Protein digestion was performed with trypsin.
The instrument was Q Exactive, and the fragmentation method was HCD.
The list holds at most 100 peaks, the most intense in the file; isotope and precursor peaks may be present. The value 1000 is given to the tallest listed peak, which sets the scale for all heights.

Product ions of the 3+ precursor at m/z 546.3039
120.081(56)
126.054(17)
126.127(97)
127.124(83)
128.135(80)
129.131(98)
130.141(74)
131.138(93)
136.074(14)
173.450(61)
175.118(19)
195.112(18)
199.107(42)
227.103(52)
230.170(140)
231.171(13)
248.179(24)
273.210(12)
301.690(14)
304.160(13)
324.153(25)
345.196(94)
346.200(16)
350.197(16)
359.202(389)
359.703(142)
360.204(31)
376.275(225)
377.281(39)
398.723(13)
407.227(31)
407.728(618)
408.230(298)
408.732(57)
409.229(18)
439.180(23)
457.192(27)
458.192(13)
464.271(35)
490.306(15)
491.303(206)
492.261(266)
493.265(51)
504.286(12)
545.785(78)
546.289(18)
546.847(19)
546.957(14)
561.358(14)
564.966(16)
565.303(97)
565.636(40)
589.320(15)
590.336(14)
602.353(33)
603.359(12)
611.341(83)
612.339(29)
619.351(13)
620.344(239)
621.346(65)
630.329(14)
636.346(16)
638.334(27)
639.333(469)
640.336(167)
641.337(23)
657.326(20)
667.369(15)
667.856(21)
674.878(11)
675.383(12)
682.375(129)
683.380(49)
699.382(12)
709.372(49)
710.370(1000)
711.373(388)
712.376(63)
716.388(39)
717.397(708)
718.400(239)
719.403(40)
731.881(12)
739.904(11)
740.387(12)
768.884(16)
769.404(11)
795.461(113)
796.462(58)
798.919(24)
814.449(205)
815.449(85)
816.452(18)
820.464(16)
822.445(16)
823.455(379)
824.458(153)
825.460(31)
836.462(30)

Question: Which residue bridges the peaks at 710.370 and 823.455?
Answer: A gap of 113.085 fits leucine or isoleucine (L/I), residue mass 113.084.

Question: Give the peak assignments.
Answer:
  710.370 b4
  717.397 y4
  407.728 y5^2
  639.333 b3
  359.202 y4^2
  711.373 b4 iso1
  823.455 b5
  408.230 y5^2 iso1
  492.261 b2
  620.344 y3
  718.400 y4 iso1
  376.275 y1
  491.303 y2
  814.449 y5
  640.336 b3 iso1
  824.458 b5 iso1
  359.703 y4^2 iso1
  230.170 tag ion
  682.375 a4
  795.461 a5
  129.131 tag reporter
  126.127 tag reporter
  345.196 b1
  131.138 tag reporter
  815.449 y5 iso1
  127.124 tag reporter
  611.341 a3
  128.135 tag reporter
  130.141 tag reporter
  621.346 y3 iso1
  712.376 b4 iso2
  796.462 a5 iso1
  408.732 y5^2 iso2
  120.081 Imm-F
  227.103 internal PE
  493.265 b2 iso1
  683.380 a4 iso1
  199.107 internal PE-28
  719.403 y4 iso2
  377.281 y1 iso1
  464.271 y6^2
  825.460 b5 iso2
  360.204 y4^2 iso2
  612.339 a3 iso1
  324.153 internal PPE
  439.180 internal PPED
  641.337 b3 iso2
  195.112 internal PP
  816.452 y5 iso2
  350.197 y4-18^2
  346.200 b1 iso1
  231.171 tag ion iso1
  398.723 y5-18^2
  699.382 y4-18

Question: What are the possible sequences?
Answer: [+229.1629]-DFFALPPEDK[+229.1629] (0.99)